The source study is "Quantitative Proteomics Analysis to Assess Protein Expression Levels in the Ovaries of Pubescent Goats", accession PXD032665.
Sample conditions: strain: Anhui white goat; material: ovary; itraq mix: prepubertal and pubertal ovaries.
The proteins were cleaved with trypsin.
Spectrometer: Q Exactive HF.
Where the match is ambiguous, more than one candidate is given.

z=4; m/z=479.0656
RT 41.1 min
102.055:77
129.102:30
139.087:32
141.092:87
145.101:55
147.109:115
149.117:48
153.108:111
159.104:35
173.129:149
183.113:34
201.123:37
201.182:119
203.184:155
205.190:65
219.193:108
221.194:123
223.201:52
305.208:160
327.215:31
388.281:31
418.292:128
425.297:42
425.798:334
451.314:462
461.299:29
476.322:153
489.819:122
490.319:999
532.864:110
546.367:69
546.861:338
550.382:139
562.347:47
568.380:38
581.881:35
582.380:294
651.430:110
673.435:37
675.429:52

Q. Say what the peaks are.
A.
- 102.055: imm. E
- 173.129: internal-VT-28
- 183.113: internal-VT-18
- 201.123: internal-VT
- 305.208: tag ion
- 418.292: b1
- 425.798: b2^2
- 451.314: y1
- 490.319: b3^2
- 546.861: b4^2
- 550.382: y2
- 562.347: internal-K(+304.21)E
- 582.380: b5^2
- 651.430: y3
- 673.435: b7-18^2
- 675.429: internal-K(+304.21)EI

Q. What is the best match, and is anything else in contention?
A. (+304.21)-IK(+304.21)EIAVTVK(+304.21)
Reliability: 99%

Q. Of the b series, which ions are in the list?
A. b1, b2, b3, b4 and b5.